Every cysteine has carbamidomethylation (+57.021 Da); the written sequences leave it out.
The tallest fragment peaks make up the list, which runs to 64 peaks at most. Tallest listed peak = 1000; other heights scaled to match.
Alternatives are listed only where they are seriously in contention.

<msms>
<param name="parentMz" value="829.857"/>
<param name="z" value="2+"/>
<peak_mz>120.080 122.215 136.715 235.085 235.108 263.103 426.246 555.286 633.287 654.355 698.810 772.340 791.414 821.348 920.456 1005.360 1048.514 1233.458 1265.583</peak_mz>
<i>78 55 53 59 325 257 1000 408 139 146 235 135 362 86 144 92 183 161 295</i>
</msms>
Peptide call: DFMGCQEHVEPGPR - 99%
PTMs: only the fixed ones | Explained intensity: 89% | Cleavages seen: 9 of 13 | Precursor neutral mass: 1657.699 Da | Residues the ladder does not order: G4-C5, P11-R14
Matched peaks: 120.080 is immonium F, 235.108 is a2, 263.103 is b2, 426.246 is y4, 555.286 is y5, 633.287 is y11^2, 654.355 is y6, 698.810 is y12^2, 772.340 is y13^2, 791.414 is y7, 821.348 is prec-17^2, 920.456 is y8, 1005.360 is b8, 1048.514 is y9, 1233.458 is b10

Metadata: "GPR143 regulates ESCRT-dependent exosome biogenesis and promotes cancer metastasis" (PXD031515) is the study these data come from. The sample was taken from Homo sapiens. Instrument | Q Exactive.